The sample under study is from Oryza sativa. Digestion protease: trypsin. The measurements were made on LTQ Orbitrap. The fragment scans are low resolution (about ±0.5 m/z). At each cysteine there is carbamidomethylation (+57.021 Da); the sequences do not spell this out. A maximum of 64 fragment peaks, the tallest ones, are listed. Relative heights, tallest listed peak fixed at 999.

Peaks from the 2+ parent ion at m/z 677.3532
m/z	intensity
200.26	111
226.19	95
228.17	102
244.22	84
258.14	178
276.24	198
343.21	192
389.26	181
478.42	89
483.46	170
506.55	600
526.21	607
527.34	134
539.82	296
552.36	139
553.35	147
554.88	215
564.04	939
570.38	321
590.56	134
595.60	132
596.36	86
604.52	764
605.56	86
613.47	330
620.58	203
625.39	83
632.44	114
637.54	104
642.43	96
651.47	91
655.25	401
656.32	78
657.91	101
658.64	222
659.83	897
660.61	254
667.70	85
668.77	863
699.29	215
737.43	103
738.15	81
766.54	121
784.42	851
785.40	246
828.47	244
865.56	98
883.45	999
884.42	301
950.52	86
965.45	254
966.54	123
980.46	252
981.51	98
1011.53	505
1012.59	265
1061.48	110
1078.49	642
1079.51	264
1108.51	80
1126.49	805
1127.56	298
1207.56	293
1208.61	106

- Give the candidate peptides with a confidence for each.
  1. NIDKVEEHIEK (confident)

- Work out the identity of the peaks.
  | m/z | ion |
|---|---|
| 276.24 | y2 |
| 389.26 | y3 |
| 526.21 | y4 |
| 655.25 | y5 |
| 784.42 | y6 |
| 883.45 | y7 |
| 1011.53 | y8 |
| 506.55 | y8(2+) |
| 1126.49 | y9 |
| 564.04 | y9(2+) |
| 620.58 | y10(2+) |
| 228.17 | b2 |
| 343.21 | b3 |
| 570.38 | b5 |
| 699.29 | b6 |
| 828.47 | b7 |
| 965.45 | b8 |
| 1078.49 | b9 |
| 1207.56 | b10 |
| 604.52 | b10(2+) |
| 258.14 | y2-H2O |
| 1108.51 | y9-H2O |
| 552.36 | b5-H2O |
| 553.35 | b5-NH3 |
| 1061.48 | b9-NH3 |
| 200.26 | a2 |
| 668.77 | precursor-H2O(2+) |
| 527.34 | y4 iso1 |
| 656.32 | y5 iso1 |
| 785.40 | y6 iso1 |
| 884.42 | y7 iso1 |
| 966.54 | b8 iso1 |
| 1012.59 | y8 iso1 |
| 1079.51 | b9 iso1 |
| 1127.56 | y9 iso1 |
| 1208.61 | b10 iso1 |

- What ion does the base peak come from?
  The peak at m/z 883.45 is y7: the last 7 residues (VEEHIEK), charge 1+.